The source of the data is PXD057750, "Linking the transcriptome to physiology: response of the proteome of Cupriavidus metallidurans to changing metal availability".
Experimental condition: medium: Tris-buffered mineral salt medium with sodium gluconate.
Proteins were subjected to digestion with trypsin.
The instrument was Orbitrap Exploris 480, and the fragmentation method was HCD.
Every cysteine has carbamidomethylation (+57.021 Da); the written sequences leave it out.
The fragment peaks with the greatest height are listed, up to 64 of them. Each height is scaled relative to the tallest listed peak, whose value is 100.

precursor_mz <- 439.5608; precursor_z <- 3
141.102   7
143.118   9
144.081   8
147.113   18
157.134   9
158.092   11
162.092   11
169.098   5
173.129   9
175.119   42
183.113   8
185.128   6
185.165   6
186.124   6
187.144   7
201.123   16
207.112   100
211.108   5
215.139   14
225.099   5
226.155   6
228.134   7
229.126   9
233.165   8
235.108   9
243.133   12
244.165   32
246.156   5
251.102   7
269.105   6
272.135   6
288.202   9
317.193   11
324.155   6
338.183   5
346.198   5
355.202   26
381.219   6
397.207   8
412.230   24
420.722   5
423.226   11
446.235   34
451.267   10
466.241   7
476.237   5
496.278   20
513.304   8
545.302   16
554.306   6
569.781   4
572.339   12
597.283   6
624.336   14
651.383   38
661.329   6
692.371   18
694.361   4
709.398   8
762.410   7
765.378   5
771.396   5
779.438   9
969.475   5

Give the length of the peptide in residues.
The peptide is 11 residues long.

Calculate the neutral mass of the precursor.
Result 1315.661 Da; calc: (m/z − 1.00728) × 3.

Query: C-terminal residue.
K (lysine).

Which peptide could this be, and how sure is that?
1. SFIEMHSLQPK, almost certain, 99%

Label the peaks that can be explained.
y1 (147.11), a2 (207.11), y2-H2O (226.16), b2 (235.11), y2 (244.17), HSL internal (338.18), y6-H2O++ (346.20), y6++ (355.20), y7++ (420.72), HSLQ internal (466.24), y8-H2O++ (476.24), y5 (572.34), y6-NH3 (692.37), y6 (709.40), y8 (969.48)

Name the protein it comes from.
DNA topoisomerase 4 subunit B (parE, Q1LKC8), residues 340 to 350.

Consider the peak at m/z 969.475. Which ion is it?
m/z: 969.475 | Ion: y8 | Description: the last 8 residues (EMHSLQPK), charge 1+